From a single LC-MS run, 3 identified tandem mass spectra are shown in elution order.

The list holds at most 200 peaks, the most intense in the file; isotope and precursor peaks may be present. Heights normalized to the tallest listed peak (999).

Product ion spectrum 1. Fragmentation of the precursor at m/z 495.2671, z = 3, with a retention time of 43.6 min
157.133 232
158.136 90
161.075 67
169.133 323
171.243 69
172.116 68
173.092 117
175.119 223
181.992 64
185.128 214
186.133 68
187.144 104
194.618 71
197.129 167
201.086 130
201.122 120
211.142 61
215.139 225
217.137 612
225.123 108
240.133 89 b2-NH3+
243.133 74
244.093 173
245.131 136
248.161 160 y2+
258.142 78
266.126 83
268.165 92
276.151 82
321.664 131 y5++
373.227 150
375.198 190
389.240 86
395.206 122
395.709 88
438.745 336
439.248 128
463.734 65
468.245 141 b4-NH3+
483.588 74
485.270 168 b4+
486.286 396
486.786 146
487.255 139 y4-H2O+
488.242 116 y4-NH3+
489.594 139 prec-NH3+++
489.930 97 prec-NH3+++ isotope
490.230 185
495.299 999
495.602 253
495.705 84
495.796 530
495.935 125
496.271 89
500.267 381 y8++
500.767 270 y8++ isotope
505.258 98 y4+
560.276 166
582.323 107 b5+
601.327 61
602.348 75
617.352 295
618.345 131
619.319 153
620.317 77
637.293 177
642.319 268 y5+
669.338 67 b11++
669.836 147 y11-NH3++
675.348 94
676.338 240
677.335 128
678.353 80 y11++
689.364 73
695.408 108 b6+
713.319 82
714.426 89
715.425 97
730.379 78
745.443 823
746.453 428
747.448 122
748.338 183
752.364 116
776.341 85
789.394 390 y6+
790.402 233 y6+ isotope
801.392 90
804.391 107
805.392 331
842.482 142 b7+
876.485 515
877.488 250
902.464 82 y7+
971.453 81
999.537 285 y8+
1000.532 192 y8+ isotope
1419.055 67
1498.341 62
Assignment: KQDIPLFHQETK (confidence 99%)
PTMs: none
Error: -2.4 ppm
Protein's organism: Cricetulus griseus
Stretches of unproven order: Q2-I4, Q9-E10

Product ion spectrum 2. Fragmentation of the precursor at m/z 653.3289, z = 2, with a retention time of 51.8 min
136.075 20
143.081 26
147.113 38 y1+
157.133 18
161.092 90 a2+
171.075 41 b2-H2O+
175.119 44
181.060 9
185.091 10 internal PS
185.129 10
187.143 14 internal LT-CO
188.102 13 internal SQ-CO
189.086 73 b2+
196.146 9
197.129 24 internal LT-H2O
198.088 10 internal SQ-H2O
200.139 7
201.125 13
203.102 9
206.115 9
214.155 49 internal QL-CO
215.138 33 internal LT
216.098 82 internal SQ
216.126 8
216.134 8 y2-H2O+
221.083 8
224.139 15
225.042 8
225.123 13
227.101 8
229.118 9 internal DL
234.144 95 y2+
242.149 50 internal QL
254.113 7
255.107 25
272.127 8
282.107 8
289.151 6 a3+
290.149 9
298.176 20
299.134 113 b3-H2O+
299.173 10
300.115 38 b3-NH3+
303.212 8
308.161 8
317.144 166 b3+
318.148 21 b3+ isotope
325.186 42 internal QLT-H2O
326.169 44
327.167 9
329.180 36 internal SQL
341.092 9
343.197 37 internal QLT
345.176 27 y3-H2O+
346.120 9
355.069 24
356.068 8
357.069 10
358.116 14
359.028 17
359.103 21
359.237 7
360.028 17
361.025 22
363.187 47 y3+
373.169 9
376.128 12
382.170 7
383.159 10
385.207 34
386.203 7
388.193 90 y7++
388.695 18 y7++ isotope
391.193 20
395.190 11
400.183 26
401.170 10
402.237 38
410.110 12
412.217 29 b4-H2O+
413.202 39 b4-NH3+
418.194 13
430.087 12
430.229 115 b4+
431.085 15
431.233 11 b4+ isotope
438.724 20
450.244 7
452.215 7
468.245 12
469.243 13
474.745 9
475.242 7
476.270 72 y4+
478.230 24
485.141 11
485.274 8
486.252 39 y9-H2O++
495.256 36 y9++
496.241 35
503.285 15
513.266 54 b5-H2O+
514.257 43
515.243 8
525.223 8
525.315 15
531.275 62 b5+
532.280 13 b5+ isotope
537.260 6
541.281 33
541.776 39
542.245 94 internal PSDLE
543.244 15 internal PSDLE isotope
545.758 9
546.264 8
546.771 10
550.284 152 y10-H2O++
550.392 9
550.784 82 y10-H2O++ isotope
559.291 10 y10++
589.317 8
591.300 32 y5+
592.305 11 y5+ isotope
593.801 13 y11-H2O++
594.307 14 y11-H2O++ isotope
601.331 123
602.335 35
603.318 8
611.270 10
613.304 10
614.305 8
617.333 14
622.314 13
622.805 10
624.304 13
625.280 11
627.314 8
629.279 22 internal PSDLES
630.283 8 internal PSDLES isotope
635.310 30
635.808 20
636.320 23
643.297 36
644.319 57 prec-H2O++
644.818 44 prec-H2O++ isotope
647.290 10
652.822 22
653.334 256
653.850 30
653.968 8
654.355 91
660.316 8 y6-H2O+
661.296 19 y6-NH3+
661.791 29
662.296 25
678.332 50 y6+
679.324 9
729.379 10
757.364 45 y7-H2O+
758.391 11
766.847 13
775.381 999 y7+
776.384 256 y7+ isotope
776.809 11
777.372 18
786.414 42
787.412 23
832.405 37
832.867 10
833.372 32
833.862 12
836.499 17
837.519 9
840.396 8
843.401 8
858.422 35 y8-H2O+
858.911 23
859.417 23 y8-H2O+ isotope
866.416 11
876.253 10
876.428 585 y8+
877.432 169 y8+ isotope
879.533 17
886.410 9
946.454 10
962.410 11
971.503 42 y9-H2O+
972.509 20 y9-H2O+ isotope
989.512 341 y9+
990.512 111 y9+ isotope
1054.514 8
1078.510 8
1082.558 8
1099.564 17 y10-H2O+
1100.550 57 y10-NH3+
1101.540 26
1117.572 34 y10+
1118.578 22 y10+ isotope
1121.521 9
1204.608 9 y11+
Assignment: TSQLTPSDLESK (confidence 99%)
PTMs: none
Error: -2.1 ppm
Protein's organism: Cricetulus griseus
Stretches of unproven order: none

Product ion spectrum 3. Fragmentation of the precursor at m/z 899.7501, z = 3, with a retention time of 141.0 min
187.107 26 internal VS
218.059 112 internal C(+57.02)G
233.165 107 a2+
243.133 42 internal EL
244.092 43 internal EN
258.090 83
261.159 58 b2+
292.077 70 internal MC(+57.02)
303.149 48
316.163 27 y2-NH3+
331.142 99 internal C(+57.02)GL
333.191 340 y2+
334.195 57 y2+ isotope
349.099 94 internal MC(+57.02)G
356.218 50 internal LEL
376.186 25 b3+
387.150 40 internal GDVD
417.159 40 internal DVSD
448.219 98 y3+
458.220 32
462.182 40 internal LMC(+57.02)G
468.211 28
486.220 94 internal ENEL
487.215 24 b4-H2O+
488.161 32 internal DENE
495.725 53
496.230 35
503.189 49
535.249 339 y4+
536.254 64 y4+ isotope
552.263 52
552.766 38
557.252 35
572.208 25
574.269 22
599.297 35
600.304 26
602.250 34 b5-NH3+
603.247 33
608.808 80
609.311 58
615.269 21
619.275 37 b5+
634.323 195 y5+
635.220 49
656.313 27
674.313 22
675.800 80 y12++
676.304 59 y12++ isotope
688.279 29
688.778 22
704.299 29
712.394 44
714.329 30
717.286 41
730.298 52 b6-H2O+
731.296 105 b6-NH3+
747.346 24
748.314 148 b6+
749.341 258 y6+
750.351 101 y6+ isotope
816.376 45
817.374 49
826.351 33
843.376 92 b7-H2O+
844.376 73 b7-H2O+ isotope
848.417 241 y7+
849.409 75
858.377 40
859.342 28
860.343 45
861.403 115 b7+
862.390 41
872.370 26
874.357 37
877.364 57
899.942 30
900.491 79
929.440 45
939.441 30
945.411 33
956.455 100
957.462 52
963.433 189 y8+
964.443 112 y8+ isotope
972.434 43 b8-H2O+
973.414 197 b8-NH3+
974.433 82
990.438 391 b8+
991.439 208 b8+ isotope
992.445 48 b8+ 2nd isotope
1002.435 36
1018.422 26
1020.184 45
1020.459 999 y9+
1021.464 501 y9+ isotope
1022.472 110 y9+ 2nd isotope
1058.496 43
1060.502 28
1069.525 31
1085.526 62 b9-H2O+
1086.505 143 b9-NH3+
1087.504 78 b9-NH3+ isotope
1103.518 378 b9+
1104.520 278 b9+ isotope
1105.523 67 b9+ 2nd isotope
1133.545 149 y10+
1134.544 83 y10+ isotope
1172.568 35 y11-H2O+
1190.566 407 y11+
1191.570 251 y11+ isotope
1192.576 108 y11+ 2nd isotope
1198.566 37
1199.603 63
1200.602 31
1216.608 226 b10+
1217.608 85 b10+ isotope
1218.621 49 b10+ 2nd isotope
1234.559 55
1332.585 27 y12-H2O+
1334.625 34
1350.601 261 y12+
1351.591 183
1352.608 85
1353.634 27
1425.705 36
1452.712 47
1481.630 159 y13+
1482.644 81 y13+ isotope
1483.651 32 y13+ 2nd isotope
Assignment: IFDENELELLMC(+57.02)GLGDVDVSDWK (confidence 99%)
PTMs: carbamidomethylation on C12
Error: -2.4 ppm
Stretches of unproven order: I1-F2, E4-N5, W22-K23

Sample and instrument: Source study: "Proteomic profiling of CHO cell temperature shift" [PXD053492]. organism=Cricetulus griseus. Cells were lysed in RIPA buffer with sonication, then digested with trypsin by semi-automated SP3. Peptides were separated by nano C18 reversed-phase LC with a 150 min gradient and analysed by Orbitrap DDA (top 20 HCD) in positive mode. The digestion used trypsin. The fragmentation method was HCD, and the measurements were made on Orbitrap Eclipse.